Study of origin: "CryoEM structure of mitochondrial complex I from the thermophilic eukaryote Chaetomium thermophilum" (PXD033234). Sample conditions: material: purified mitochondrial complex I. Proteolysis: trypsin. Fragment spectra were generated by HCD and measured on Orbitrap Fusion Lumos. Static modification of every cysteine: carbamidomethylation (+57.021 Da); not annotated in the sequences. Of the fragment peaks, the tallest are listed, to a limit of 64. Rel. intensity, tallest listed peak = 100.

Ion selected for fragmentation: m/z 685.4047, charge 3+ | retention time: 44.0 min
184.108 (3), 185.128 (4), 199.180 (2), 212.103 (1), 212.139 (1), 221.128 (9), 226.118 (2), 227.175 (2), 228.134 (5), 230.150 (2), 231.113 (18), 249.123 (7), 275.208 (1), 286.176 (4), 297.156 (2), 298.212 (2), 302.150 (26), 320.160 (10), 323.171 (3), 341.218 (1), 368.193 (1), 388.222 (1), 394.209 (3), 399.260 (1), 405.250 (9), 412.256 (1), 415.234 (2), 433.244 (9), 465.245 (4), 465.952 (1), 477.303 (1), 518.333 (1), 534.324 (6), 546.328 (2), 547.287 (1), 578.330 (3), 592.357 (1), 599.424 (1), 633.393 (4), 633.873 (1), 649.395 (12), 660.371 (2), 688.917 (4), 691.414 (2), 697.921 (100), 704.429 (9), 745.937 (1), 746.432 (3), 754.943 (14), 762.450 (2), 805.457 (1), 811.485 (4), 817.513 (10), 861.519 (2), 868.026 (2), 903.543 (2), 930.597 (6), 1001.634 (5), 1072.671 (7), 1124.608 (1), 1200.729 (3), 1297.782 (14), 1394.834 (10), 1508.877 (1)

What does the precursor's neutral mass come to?
In daltons, 2053.192, from (m/z − 1.00728) × 3.

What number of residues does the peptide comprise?
It has 20 residues.

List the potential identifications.
FTAIINPPQAAILAVGTTKK, confident, 99%

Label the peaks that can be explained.
697.921	y14++
302.150	b3-H2O
231.113	b2-H2O
754.943	y15++
1297.782	y13
649.395	y13++
1394.834	y14
817.513	y8
320.160	b3
221.128	a2
704.429	y7
433.244	b4
405.250	a4
1072.671	y11
249.123	b2
534.324	y5
930.597	y9
1001.634	y10
228.134	internal-IN
811.485	y16++
185.128	internal-AI
633.393	y6
286.176	internal-TAI
465.245	internal-PPQAA
688.917	y14-H2O++
746.432	y15-NH3++
323.171	internal-PPQ
1200.729	y12
184.108	internal-NP-CO
578.330	internal-PPQAAI
394.209	internal-PPQA
660.371	b6
298.212	internal-AII
226.118	internal-PQ
546.328	b5
415.234	b4-H2O
199.180	internal-II-CO
227.175	internal-II
903.543	y18++
868.026	y17++
297.156	internal-PQA
230.150	y4-H2O++
212.103	internal-NP
745.937	y15-H2O++
275.208	y2
368.193	internal-PQAA
1508.877	y15
1124.608	b11
341.218	internal-IIN
518.333	a5
477.303	y4
399.260	internal-TAII
592.357	y12-NH3++
412.256	internal-AIIN

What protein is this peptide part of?
Dihydrolipoyllysine-residue acetyltransferase component of pyruvate dehydrogenase complex, mitochondrial (CTHT_0032020, G0S4X6, Chaetomium thermophilum), residues 385 to 404.